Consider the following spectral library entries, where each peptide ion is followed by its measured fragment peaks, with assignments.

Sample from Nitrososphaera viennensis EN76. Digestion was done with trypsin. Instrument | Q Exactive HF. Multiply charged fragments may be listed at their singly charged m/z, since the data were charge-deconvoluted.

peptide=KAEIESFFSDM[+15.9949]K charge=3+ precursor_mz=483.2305
101.071 | 36
102.055 | 58 E immonium
103.055 | 22
120.081 | 999 F immonium
129.102 | 84 y1-H2O+
136.076 | 43
142.123 | 19
145.097 | 47
147.113 | 33 y1+
163.050 | 26
171.113 | 17
173.092 | 29
175.119 | 80
187.144 | 556
207.113 | 77 int(SF-CO)
212.139 | 17
213.123 | 22 b4-NH3++
215.139 | 178
221.128 | 26
230.150 | 92 y2-CH4SO+
235.108 | 19 int(SF)
235.144 | 18
255.145 | 84
267.148 | 17
272.172 | 44
286.176 | 37
294.148 | 147 y2+
311.171 | 24 b3-H2O+
314.171 | 18 int(AEI)
329.182 | 28 b3+
345.176 | 17 y3-CH4SO+
350.101 | 18 int(SDM[+15.9949])
350.135 | 26 int(FSD)
391.234 | 52
398.203 | 18
409.176 | 49 y3+
414.271 | 22 a4+
432.209 | 143 y4-CH4SO+
442.265 | 81 b4+
478.226 | 104
496.207 | 254 y4+
561.266 | 40
571.308 | 57 b5+
577.294 | 42
578.294 | 44
579.276 | 170 y5-CH4SO+
625.265 | 21 y5-H2O+
630.346 | 17 a6+
640.330 | 107 b6-H2O+
643.275 | 256 y5+
658.340 | 156 b6+
678.343 | 45
679.345 | 149
702.415 | 22
717.427 | 21
721.415 | 17
726.346 | 25 y6-CH4SO+
732.367 | 58
749.378 | 139
750.381 | 654
787.397 | 18 b7-H2O+
790.343 | 17 y6+
792.430 | 24
805.407 | 82 b7+
Est. probability: 0.99

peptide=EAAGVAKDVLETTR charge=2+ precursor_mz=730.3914
102.056 | 13 a1+
129.102 | 62
147.077 | 15
158.964 | 75
173.092 | 38 a2+
175.119 | 42 y1+
183.077 | 14 b2-H2O+
200.103 | 10 int(AAG)
200.139 | 39 int(AK)
201.087 | 46 b2+
210.515 | 12
210.527 | 28
226.119 | 22
228.135 | 25 int(AGV)
254.114 | 44 b3-H2O+
259.141 | 10 y2-NH3+
271.177 | 17
272.125 | 23 b3+
276.167 | 12 y2+
299.172 | 25 int(AAGV)
311.135 | 68 b4-H2O+
326.171 | 11
329.146 | 91 b4+
357.179 | 15
377.214 | 38 y3+
382.208 | 35
383.192 | 11
400.189 | 11
400.220 | 57 a5+
410.204 | 34 b5-H2O+
428.213 | 43 b5+
447.236 | 17
471.259 | 22
481.238 | 10 b6-H2O+
481.271 | 19 y8++
506.259 | 28 y4+
516.789 | 27 y9++
619.342 | 54 y5+
689.318 | 10
691.297 | 40
718.411 | 99 y6+
742.376 | 20 b8+
833.437 | 200 y7+
841.450 | 11 b9+
914.508 | 35
961.531 | 208 y8+
1032.569 | 385 y9+
1032.690 | 14
1131.639 | 63 y10+
1188.660 | 158 y11+
1259.697 | 194 y12+
1330.737 | 56 y13+
1394.647 | 57
1441.764 | 337
1459.778 | 999 parent+
Est. probability: 0.99

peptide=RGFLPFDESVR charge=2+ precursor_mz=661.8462
157.108 | 17 y1-H2O+
158.964 | 21
175.119 | 52 y1+
361.219 | 18 y3+
435.198 | 66
474.282 | 15 b4+
490.262 | 74 y4+
548.282 | 160
633.372 | 120
833.431 | 75 b7+
849.408 | 23 y7+
962.475 | 25 b8+
1031.489 | 12 b9-H2O+
1049.511 | 17 b9+
1120.578 | 18
1166.580 | 21 y10+
1305.658 | 130
1322.683 | 999 parent+
Est. probability: 0.99

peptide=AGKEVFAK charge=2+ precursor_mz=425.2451
64.978 | 173
70.066 | 22
71.086 | 105
84.081 | 322 K-NH3 immonium
85.102 | 47
86.097 | 14
101.071 | 43 a2+
101.108 | 22 K immonium
120.081 | 69 F immonium
129.066 | 57 b2+
129.102 | 713 y1-H2O+
130.081 | 11
130.086 | 180 y1-NH3+
141.102 | 12
147.113 | 327 y1+
155.070 | 79
155.118 | 15
158.964 | 999
175.118 | 11
186.124 | 157 int(GK)
191.781 | 12
200.139 | 35 y2-H2O+
201.123 | 23 y2-NH3+
218.150 | 150 y2+
229.118 | 19 int(EV)
240.134 | 13 b3-NH3+
257.160 | 36 b3+
289.907 | 38
297.155 | 12 int(GKE-H2O)
302.676 | 17
312.910 | 20
315.165 | 12 int(GKE)
328.197 | 12
329.908 | 24
330.917 | 31
348.927 | 27
358.176 | 21 int(EVF-H2O)
365.218 | 150 y3+
368.193 | 39 b4-H2O+
376.187 | 29 int(EVF)
386.204 | 90 b4+
406.845 | 35
407.725 | 21
407.827 | 58
416.239 | 28 parent-H2O++
447.224 | 16 int(EVFA)
457.276 | 19 a5+
464.286 | 127 y4+
475.266 | 16
485.272 | 82 b5+
504.283 | 12 int(KEVF)
533.272 | 21
556.311 | 16
575.319 | 59 y5-H2O+
593.330 | 315 y5+
604.303 | 13
614.327 | 11 b6-H2O+
632.341 | 88 b6+
703.378 | 48 b7+
704.398 | 146 y6-NH3+
721.425 | 198 y6+
760.430 | 27 y7-H2O+
778.446 | 537 y7+
849.482 | 591 parent+
Est. probability: 0.99

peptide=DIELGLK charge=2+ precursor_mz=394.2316
70.066 | 19
72.081 | 24
84.081 | 41 K-NH3 immonium
86.097 | 296 L/I immonium
88.040 | 42 a1+
102.055 | 15 E immonium
120.081 | 24
129.052 | 14
129.102 | 76 y1-H2O+
130.086 | 40 y1-NH3+
133.061 | 11
136.076 | 16
141.102 | 42
143.118 | 25 int(LG-CO)
147.113 | 131 y1+
155.118 | 10
156.102 | 39
158.964 | 15
166.086 | 12
171.113 | 15 int(LG)
175.119 | 19
183.113 | 44
197.128 | 15
201.123 | 999 a2+
209.963 | 24
211.107 | 11 b2-H2O+
215.139 | 29 int(IE-CO)
225.123 | 20 int(IE-H2O)
229.118 | 104 b2+
242.186 | 11 y2-H2O+
243.133 | 23 int(IE)
254.149 | 18
260.197 | 45 y2+
280.911 | 34
282.144 | 13 int(ELG-H2O)
298.921 | 47
300.155 | 70 int(ELG)
300.916 | 12
317.218 | 135 y3+
341.709 | 15
358.160 | 16 b3+
358.887 | 11
367.232 | 12
376.712 | 23
385.244 | 12
413.239 | 13 int(IELG)
430.301 | 146 y4+
531.304 | 11
541.333 | 140 y5-H2O+
559.344 | 439 y5+
616.422 | 11
Est. probability: 0.99